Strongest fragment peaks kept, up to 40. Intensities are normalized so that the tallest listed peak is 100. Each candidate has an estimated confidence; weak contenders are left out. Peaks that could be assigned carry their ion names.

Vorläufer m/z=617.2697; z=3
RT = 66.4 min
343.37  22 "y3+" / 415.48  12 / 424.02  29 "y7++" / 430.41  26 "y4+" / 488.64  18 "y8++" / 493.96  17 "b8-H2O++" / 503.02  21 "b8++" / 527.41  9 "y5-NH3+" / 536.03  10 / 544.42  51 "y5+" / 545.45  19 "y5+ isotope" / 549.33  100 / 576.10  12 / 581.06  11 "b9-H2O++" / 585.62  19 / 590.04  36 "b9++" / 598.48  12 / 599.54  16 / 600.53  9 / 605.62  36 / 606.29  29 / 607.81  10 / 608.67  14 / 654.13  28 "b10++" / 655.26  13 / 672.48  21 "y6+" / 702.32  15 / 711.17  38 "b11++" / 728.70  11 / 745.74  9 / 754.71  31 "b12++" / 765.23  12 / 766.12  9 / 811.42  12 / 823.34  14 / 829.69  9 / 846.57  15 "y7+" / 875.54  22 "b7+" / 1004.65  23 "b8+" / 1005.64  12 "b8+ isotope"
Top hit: TTC(cam)HDFLEC(pam)QNSPAR
Confidence: toss-up
Observed mass: 1848.787 Da

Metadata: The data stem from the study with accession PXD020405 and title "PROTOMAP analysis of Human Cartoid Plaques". In terms of species, the sample is from Homo sapiens. Conditions of this sample: material: carotid atherosclerotic plaque tissue; clinical group: carotid atherosclerosis; method: SDS-PAGE in-gel tryptic digest, label-free LC-MS/MS; fraction: gel band 2. Digestion: trypsin. The peptide ions were fragmented by CID. Fragment masses are of low resolution, good to about 0.5 m/z.